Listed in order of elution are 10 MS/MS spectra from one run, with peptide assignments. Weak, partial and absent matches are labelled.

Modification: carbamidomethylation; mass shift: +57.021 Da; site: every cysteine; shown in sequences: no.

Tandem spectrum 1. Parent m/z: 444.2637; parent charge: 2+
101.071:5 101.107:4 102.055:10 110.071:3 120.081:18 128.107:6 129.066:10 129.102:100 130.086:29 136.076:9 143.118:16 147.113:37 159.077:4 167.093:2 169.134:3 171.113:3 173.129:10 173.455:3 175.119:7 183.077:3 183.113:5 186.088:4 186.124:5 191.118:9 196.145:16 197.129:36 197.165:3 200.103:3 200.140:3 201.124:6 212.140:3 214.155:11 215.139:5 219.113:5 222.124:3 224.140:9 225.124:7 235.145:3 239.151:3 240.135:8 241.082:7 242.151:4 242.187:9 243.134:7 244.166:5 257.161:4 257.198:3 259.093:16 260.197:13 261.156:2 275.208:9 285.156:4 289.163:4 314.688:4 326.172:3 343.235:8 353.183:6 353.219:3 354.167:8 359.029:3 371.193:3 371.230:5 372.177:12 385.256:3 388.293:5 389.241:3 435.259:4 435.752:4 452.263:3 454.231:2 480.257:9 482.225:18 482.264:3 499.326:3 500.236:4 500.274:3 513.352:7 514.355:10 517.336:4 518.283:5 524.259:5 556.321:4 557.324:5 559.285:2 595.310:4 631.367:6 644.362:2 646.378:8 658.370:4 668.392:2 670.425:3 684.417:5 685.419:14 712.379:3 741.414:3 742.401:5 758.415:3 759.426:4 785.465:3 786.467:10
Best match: QIEELKK, 75%
Annotated peaks: a1 (101.071) | Imm-K (101.107) | Imm-E (102.055) | y1-H2O (129.102) | y1-NH3 (130.086) | y1 (147.113) | a2 (214.155) | b2-H2O (224.140) | b2-NH3 (225.124) | b2 (242.151) | y2-H2O (257.198) | y2 (275.208) | y5-H2O^2 (314.688) | b3-H2O (353.183) | b3-NH3 (354.167) | b3 (371.193) | y6-H2O^2 (371.230) | int(IEE) (372.177) | y3 (388.293) | precursor-H2O^2 (435.259) | precursor-NH3^2 (435.752) | b4-H2O (482.225) | y4-H2O (499.326) | b4 (500.236) | int(EELK) (500.274) | y4 (517.336) | b5-H2O (595.310) | y5 (646.378) | b6 (741.414)

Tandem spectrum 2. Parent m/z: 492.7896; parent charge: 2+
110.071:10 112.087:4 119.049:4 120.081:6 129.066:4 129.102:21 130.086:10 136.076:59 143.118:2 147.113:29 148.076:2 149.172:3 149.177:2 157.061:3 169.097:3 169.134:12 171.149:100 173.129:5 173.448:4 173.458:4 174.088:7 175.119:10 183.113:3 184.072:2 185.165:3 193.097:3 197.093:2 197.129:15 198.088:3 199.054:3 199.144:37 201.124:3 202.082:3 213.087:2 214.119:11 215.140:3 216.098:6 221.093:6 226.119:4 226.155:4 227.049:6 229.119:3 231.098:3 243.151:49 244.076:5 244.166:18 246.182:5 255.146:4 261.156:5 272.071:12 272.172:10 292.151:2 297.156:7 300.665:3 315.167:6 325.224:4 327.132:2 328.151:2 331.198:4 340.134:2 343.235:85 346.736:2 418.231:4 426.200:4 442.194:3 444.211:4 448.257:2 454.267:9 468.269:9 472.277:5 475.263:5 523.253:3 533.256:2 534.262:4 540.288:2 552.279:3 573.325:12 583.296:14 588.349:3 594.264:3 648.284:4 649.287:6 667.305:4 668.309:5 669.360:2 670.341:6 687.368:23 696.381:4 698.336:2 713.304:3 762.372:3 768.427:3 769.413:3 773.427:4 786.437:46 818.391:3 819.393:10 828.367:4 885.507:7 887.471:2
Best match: VVVNTEPVK, 99%
Annotated peaks: y1-H2O (129.102) | y1-NH3 (130.086) | y1 (147.113) | int(PV-CO) (169.134) | a2 (171.149) | int(PV) (197.129) | int(NT-H2O) (198.088) | b2 (199.144) | int(TE-H2O) (213.087) | int(VN) (214.119) | int(NT) (216.098) | int(TE) (231.098) | y2 (246.182) | int(VNT-H2O) (297.156) | int(VNT) (315.167) | y3-H2O (325.224) | int(TEP) (328.151) | y3 (343.235) | int(NTEP) (442.194) | int(VNTE) (444.211) | y4-H2O (454.267) | y4 (472.277) | y5 (573.325) | y6-H2O (669.360) | y6-NH3 (670.341) | y6 (687.368) | y7-H2O (768.427) | y7-NH3 (769.413) | y7 (786.437) | y8 (885.507)

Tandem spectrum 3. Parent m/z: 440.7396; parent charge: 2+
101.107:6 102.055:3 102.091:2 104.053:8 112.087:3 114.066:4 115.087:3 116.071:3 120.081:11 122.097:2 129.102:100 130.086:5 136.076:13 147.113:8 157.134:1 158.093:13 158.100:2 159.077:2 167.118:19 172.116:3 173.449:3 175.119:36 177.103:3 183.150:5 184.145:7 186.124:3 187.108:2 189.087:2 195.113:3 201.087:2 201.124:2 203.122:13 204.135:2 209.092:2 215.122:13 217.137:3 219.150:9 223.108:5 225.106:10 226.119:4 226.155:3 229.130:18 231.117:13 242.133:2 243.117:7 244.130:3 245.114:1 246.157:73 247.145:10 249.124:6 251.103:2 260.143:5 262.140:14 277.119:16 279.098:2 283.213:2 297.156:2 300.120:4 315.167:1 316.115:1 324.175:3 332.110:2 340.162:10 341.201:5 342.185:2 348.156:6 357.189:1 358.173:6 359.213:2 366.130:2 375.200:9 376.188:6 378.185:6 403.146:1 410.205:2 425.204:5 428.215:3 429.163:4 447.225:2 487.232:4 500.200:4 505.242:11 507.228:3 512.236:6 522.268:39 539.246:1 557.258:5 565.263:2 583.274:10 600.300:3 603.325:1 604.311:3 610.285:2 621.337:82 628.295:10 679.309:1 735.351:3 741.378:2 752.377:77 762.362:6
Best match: KMVFEAR, 99%
Annotated peaks: a1 (101.107) | Imm-E (102.055) | Imm-M (104.053) | Imm-R-NH3 (112.087) | Imm-F (120.081) | y1-NH3 (158.093) | y1 (175.119) | int(EA) (201.087) | int(MV-CO) (203.122) | int(VF-CO) (219.150) | y2-NH3 (229.130) | int(MV) (231.117) | b2-H2O (242.133) | b2-NH3 (243.117) | y2 (246.157) | int(VF) (247.145) | int(FE-CO) (249.124) | b2 (260.143) | int(FE) (277.119) | b3-H2O (341.201) | b3-NH3 (342.185) | int(FEA) (348.156) | y3-H2O (357.189) | y3-NH3 (358.173) | b3 (359.213) | y3 (375.200) | int(VFE) (376.188) | int(MVF) (378.185) | int(VFEA) (447.225) | y4-NH3 (505.242) | int(MVFE) (507.228) | y4 (522.268) | y5-H2O (603.325) | y5-NH3 (604.311) | y5 (621.337) | y6-NH3 (735.351) | y6 (752.377)

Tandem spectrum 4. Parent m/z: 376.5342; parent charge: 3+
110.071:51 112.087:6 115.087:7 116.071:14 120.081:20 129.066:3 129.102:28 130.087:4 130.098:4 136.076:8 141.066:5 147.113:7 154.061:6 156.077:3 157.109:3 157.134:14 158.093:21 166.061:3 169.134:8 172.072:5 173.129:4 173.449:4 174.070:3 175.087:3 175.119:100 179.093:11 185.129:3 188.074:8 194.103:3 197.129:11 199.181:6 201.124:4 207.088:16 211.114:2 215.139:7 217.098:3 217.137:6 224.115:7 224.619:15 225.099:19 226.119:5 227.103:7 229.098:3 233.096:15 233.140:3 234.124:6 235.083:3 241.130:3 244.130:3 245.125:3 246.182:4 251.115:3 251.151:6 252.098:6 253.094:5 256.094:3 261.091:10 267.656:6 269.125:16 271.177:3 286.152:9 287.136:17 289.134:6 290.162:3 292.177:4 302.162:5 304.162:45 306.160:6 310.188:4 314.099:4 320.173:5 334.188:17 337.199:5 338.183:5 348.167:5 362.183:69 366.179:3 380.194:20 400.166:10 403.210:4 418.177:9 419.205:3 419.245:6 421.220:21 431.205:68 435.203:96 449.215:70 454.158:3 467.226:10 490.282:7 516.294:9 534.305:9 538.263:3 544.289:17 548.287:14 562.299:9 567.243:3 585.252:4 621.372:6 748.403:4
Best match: EIHSLLMER, 99%
Annotated peaks: Imm-H (110.071) | Imm-R-NH3 (112.087) | y1-H2O (157.109) | y1-NH3 (158.093) | int(SL-CO) (173.129) | y1 (175.119) | int(SL) (201.124) | int(HS-H2O) (207.088) | a2 (215.139) | int(HS) (225.099) | int(ME-CO) (233.096) | int(IH) (251.151) | int(ME) (261.091) | y2-H2O (286.152) | y2-NH3 (287.136) | y2 (304.162) | int(IHS-H2O) (320.173) | int(IHS) (338.183) | b3-H2O (362.183) | b3 (380.194) | y3-NH3 (418.177) | y3 (435.203) | b4-H2O (449.215) | b4 (467.226) | y4 (548.287) | b5-H2O (562.299) | y6 (748.403)

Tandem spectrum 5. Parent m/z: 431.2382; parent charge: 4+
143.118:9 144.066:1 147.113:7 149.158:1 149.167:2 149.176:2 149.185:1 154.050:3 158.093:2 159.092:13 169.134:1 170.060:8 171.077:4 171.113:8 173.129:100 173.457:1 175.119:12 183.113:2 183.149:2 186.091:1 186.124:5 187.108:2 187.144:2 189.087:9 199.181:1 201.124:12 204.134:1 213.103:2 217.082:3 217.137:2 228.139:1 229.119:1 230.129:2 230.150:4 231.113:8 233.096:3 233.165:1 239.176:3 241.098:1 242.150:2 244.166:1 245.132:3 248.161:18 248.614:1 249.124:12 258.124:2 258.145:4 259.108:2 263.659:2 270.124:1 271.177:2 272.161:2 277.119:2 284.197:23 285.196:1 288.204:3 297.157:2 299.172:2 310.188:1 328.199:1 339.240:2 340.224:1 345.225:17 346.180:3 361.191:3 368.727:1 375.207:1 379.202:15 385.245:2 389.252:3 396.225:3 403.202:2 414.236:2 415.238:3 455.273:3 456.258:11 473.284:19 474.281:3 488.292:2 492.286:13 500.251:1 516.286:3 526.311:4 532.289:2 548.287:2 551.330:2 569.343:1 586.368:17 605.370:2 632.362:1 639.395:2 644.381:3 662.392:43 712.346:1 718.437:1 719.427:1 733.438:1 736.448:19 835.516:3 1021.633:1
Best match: SEWAVEGKVPLHTLR, 99%
Annotated peaks: y1-NH3 (158.093) | Imm-W (159.092) | y1 (175.119) | y3-H2O^2 (186.124) | a2 (189.087) | b2 (217.082) | y4^2 (263.659) | y2-NH3 (271.177) | y2 (288.204) | y6^2 (368.727) | y3 (389.252) | y4 (526.311) | y5 (639.395) | y6-H2O (718.437) | y6-NH3 (719.427) | y6 (736.448) | y7 (835.516)
Likely interfering peptide: EFLQGLR/2 at m/z 431.74, with b2 (277.119) | y3 (345.225) | y4 (473.284) | y5 (586.368) | y6 (733.438)

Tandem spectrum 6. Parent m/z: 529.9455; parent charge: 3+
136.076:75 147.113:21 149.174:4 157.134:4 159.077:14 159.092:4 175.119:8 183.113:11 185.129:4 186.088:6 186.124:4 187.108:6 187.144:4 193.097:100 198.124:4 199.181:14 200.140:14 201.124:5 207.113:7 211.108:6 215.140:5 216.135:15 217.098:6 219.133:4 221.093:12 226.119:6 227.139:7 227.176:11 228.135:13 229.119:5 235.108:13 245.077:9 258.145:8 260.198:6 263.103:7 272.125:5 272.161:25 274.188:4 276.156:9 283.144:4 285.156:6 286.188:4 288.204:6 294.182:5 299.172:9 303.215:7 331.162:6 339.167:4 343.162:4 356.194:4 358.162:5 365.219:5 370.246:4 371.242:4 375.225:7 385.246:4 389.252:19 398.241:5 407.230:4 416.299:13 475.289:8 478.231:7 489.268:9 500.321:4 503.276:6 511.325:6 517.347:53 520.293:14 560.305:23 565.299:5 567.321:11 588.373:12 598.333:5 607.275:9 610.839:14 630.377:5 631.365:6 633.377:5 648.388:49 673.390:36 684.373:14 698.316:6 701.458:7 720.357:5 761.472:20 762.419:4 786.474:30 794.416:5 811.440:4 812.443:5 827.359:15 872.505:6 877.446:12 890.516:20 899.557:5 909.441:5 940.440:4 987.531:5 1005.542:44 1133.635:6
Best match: GYFSKDELMTLRK, 99%
Annotated peaks: Imm-Y (136.076) | y1 (147.113) | int(TL-CO) (187.144) | a2 (193.097) | int(SK-H2O) (198.124) | y3-NH3^2 (200.140) | int(FS-CO) (207.113) | int(TL) (215.140) | int(SK) (216.135) | int(FS-H2O) (217.098) | b2 (221.093) | int(FS) (235.108) | int(DE) (245.077) | b5-H2O^2 (283.144) | y2-NH3 (286.188) | y2 (303.215) | int(SKD) (331.162) | int(DEL) (358.162) | int(TLR) (371.242) | y3 (416.299) | int(FSKD) (478.231) | y4-NH3 (500.321) | y8^2 (503.276) | y4 (517.347) | y9^2 (567.321) | y10^2 (610.839) | y5-H2O (630.377) | y5-NH3 (631.365) | y5 (648.388) | y11^2 (684.373) | b6 (698.316) | y6 (761.472) | precursor^2 (794.416) | b7 (827.359) | y7-H2O (872.505) | y7 (890.516) | b8 (940.440) | y8-H2O (987.531) | y8 (1005.542) | y9 (1133.635)

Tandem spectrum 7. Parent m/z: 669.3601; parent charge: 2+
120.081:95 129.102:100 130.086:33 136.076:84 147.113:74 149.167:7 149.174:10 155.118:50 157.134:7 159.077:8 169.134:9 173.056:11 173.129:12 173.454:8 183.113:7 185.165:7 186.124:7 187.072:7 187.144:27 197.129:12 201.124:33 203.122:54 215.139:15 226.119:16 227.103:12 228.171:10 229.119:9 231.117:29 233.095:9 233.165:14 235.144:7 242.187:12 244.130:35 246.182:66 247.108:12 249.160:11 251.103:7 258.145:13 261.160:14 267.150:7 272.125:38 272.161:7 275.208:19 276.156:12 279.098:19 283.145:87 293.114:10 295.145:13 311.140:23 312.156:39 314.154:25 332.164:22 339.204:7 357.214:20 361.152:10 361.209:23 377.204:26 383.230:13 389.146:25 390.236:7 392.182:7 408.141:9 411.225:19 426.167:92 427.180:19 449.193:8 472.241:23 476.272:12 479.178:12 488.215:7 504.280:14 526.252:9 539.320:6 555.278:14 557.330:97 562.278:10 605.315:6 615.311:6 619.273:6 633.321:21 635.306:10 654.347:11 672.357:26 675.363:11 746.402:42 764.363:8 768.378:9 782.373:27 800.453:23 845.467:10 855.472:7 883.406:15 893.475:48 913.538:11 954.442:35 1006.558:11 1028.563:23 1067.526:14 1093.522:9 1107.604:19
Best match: VMTIFIENDKK, 99%
Annotated peaks: Imm-F (120.081) | y1-H2O (129.102) | y1-NH3 (130.086) | y1 (147.113) | a2 (203.122) | b2 (231.117) | y2 (275.208) | b3-H2O (314.154) | b3 (332.164) | y3 (390.236) | y4 (504.280) | y5-H2O (615.311) | y5 (633.321) | y6 (746.402) | y7 (893.475) | y8 (1006.558) | y9 (1107.604)
Likely interfering peptide: FYDLKDPVDVK/2 at m/z 669.85, with y2 (246.182) | b2 (311.140) | y3 (361.209) | b3 (426.167) | y5 (557.330) | y6 (672.357) | b6 (782.373) | y7 (800.453) | y8 (913.538) | y9 (1028.563) | b9 (1093.522)

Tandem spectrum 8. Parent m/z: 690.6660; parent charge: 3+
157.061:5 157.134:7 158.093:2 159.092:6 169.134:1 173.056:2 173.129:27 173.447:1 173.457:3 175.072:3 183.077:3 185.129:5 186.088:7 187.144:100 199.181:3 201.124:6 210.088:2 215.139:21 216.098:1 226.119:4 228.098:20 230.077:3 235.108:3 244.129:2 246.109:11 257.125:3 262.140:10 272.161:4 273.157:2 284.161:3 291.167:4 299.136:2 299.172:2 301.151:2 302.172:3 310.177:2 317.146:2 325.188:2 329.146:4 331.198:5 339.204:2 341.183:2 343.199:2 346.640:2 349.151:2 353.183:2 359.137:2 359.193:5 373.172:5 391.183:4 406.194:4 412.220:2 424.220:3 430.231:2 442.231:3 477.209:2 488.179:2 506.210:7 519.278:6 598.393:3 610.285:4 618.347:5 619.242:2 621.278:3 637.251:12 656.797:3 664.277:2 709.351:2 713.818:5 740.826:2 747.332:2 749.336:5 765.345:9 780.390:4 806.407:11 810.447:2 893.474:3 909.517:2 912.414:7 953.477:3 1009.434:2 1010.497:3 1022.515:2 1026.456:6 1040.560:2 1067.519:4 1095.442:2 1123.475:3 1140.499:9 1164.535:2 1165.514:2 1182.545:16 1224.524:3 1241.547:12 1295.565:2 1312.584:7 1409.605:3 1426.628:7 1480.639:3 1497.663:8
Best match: TLSSAIANATNNFKMDEDK, 99%
Annotated peaks: int(SS-H2O) (157.061) | int(AI-CO) (157.134) | int(AN-CO) (158.093) | int(LS-CO) (173.129) | int(SS) (175.072) | int(AI) (185.129) | int(AN) (186.088) | a2 (187.144) | int(LS) (201.124) | b2 (215.139) | int(TN) (216.098) | int(SSA-H2O) (228.098) | y2-H2O (244.129) | int(SSA) (246.109) | int(ANA) (257.125) | y2 (262.140) | int(SAI) (272.161) | b3-H2O (284.161) | int(IAN) (299.172) | b3 (302.172) | int(SAIA) (343.199) | int(LSSA) (359.193) | y3-H2O (373.172) | y3 (391.183) | b5-H2O (442.231) | int(TNNF) (477.209) | y4 (506.210) | y5-H2O (619.242) | y10^2 (621.278) | y5 (637.251) | y11^2 (656.797) | y12^2 (713.818) | y13-NH3^2 (740.826) | y6-H2O (747.332) | y13^2 (749.336) | y6 (765.345) | y7 (912.414) | y8-NH3 (1009.434) | y8 (1026.456) | y9-NH3 (1123.475) | y9 (1140.499) | y10-NH3 (1224.524) | y10 (1241.547) | y11-NH3 (1295.565) | y11 (1312.584) | y12-NH3 (1409.605) | y12 (1426.628) | y13-NH3 (1480.639) | y13 (1497.663)

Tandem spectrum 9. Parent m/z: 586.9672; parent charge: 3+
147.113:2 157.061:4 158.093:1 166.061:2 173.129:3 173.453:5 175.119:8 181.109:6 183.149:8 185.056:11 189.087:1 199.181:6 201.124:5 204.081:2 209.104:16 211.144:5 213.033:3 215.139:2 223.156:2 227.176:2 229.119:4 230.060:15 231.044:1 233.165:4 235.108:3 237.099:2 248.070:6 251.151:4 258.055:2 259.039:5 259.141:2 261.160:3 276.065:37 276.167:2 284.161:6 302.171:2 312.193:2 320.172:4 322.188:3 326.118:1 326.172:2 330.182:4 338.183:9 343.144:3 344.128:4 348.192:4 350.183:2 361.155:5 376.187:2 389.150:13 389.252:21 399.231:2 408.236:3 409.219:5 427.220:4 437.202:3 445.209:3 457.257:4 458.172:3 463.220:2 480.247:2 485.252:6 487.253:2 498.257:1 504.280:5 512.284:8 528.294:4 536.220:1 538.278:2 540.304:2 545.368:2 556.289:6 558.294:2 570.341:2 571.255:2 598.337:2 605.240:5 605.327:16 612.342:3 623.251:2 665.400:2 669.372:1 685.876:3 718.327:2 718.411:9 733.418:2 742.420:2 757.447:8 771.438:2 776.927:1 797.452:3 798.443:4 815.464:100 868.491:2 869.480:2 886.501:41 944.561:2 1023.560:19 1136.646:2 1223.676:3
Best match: CDIFSIHAPLTDLTR, 99%
Annotated peaks: y1-NH3 (158.093) | int(SI-CO) (173.129) | y1 (175.119) | int(HA-CO) (181.109) | int(PL-CO) (183.149) | int(SI) (201.124) | int(HA) (209.104) | int(PL) (211.144) | int(LT) (215.139) | int(IH-CO) (223.156) | int(DI) (229.119) | int(IF-CO) (233.165) | int(FS) (235.108) | a2 (248.070) | int(IH) (251.151) | b2-H2O (258.055) | y2-NH3 (259.141) | int(IF) (261.160) | b2 (276.065) | y2 (276.167) | int(PLT) (312.193) | int(SIH-H2O) (320.172) | int(IHA) (322.188) | int(IFS-H2O) (330.182) | int(SIH) (338.183) | int(IFS) (348.192) | a3 (361.155) | int(DIF) (376.187) | b3 (389.150) | y3 (389.252) | y7-H2O^2 (399.231) | y7^2 (408.236) | int(SIHA) (409.219) | int(PLTD) (427.220) | b7^2 (437.202) | int(DIFS) (463.220) | int(FSIH) (485.252) | y4-NH3 (487.253) | y4 (504.280) | y9^2 (512.284) | b4 (536.220) | int(PLTDL) (540.304) | b5-H2O (605.240) | y5 (605.327) | y11^2 (612.342) | b5 (623.251) | y12^2 (685.876) | b6-H2O (718.327) | y6 (718.411) | y13-H2O^2 (733.418) | y13^2 (742.420) | y7-H2O (797.452) | y7-NH3 (798.443) | y7 (815.464) | y8-H2O (868.491) | y8-NH3 (869.480) | y8 (886.501) | y9 (1023.560) | y10 (1136.646) | y11 (1223.676)

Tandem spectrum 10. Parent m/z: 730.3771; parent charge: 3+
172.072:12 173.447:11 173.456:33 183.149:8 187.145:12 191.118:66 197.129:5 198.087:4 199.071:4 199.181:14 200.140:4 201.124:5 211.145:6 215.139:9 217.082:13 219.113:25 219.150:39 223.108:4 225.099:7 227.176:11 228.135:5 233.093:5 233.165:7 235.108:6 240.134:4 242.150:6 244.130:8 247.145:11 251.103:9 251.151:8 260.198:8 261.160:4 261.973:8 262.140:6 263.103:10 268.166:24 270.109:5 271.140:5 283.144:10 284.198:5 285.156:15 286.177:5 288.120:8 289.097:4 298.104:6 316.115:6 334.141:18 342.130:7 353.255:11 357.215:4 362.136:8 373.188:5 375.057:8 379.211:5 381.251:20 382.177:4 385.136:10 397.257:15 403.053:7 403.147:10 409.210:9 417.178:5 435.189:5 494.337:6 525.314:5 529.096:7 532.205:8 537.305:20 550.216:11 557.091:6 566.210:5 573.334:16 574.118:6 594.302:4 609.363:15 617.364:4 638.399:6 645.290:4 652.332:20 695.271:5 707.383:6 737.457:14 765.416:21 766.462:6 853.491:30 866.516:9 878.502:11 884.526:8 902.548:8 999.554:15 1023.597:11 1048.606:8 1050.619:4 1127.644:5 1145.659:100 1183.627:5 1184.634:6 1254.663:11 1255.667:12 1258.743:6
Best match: AFYSEADFIPGLIIDKFDK, 99%
Annotated peaks: a2 (191.118) | b2 (219.113) | y2-H2O (244.130) | y2 (262.140) | int(IPG) (268.166) | int(SEA-H2O) (270.109) | int(GLI) (284.198) | int(SEA) (288.120) | int(EAD-H2O) (298.104) | int(EAD) (316.115) | int(ADF) (334.141) | int(IDK) (357.215) | int(IPGL) (381.251) | b3 (382.177) | int(SEAD) (403.147) | y3 (409.210) | int(PGLII) (494.337) | y4 (537.305) | y10^2 (573.334) | int(PGLIID) (609.363) | y5 (652.332) | y6 (765.416) | y7 (878.502) | y9 (1048.606) | y10-H2O (1127.644) | y10 (1145.659) | y11 (1258.743)

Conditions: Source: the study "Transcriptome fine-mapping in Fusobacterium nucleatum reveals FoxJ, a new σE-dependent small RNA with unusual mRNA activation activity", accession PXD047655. The analysed material came from Fusobacterium nucleatum subsp. nucleatum ATCC 23726. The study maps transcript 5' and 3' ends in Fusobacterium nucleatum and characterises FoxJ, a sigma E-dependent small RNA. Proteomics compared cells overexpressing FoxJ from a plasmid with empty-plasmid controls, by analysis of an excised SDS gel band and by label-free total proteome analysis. Experimental condition: strain: ATCC 23726; material: cells; genome: NZ_CP028109.1. The protease here was trypsin. MS/MS on Orbitrap Fusion, fragmentation by HCD.